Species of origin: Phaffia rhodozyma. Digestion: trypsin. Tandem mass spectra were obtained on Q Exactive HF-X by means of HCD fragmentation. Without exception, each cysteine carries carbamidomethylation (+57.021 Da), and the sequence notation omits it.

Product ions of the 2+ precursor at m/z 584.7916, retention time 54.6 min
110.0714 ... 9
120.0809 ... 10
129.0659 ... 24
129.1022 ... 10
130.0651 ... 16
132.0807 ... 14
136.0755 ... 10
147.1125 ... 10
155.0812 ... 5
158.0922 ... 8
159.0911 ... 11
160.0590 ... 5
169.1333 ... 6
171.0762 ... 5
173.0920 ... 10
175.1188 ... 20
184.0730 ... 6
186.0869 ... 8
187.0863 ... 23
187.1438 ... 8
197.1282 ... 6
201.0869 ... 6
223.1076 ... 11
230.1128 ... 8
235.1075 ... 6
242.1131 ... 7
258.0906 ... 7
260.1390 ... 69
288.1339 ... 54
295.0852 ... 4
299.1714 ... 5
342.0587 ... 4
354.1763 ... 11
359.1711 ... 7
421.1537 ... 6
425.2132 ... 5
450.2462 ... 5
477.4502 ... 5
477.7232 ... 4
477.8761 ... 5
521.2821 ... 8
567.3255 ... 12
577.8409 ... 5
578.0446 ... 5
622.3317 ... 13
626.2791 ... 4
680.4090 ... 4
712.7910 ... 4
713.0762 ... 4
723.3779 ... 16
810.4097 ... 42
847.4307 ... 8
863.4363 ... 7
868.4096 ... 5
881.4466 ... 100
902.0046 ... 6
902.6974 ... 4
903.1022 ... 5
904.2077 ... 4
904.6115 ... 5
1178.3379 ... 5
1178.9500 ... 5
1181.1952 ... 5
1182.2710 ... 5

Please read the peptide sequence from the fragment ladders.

From precursor m/z 584.7916 and charge 2+, the neutral mass comes to 1167.569 Da.

y series, read from the C-terminus, beginning at water plus a proton (19.018):
y1 175.1188: +156.1010 = R
y3 450.2462: +275.1274 = a gap that may be F + Q, or K + M(+15.99) (this step gives no order)
y4 521.2821: +71.0359 = A
y5 622.3317: +101.0496 = T
y6 723.3779: +101.0462 = T
y7 810.4097: +87.0318 = S
y8 881.4466: +71.0369 = A
Remainder from the last y ion to MH+: 287.13 = a gap that may be M + R, or T + W (this step gives no order)

Take a proton (1.007) as the start and read the b series from the N-terminus:
b2 288.1339: +287.1266 = a gap that may be M + R, or T + W (this step gives no order)
b3 359.1711: +71.0372 = A

That gives {287.1266}ASTTA{275.1274}R; these steps do not settle the rest.

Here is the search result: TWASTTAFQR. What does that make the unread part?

TW accounts for the 287.1266 gap (calc. 287.127).
FQ accounts for the 275.1274 gap (calc. 275.127).
Calculated mass 1167.567 Da; observed 1167.569 Da.

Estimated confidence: high
What each peak is:
120.0809  imm(F)
155.0812  int. TA-18
158.0922  y1-17
159.0911  imm(W)
173.0920  int. TA
175.1188  y1
260.1390  a2
288.1339  b2
359.1711  b3
450.2462  y3
521.2821  y4
622.3317  y5
723.3779  y6
810.4097  y7
863.4363  y8-18
881.4466  y8